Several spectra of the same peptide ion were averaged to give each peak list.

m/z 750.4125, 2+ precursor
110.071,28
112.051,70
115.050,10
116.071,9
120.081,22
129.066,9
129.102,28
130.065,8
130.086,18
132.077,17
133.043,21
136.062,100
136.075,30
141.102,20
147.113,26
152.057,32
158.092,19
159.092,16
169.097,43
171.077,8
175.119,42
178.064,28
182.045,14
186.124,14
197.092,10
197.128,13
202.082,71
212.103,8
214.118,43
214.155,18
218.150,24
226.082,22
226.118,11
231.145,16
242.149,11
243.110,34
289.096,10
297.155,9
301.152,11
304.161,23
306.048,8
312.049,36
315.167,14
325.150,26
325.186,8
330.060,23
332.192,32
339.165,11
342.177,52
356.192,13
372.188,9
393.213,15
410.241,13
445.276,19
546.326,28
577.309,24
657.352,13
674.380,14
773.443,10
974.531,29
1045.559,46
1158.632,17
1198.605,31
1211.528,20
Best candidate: VNQLASNVQTLNAK - 0.99
Modifications: none
Molecular formula: C63H110N20O22
Calculated monoisotopic mass: 1498.8104 Da
Bond coverage: 11 of 13
Species: Escherichia coli
Fragment matches:
- 129.102: y(1)-18
- 130.086: y(1)-17
- 147.113: y(1)
- 186.124: a(2)
- 197.092: b(2)-17
- 214.118: b(2)
- 218.150: y(2)
- 301.152: internal-SNV
- 315.167: y(3)-17
- 325.150: b(3)-17
- 332.192: y(3)
- 342.177: b(3)
- 356.192: internal-NQL
- 372.188: internal-ASNV
- 445.276: y(4)
- 546.326: y(5)
- 657.352: y(6)-17
- 674.380: y(6)
- 773.443: y(7)
- 974.531: y(9)
- 1045.559: y(10)
- 1158.632: y(11)

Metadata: The biological source of the sample is Escherichia coli. Peptides were fragmented with HCD.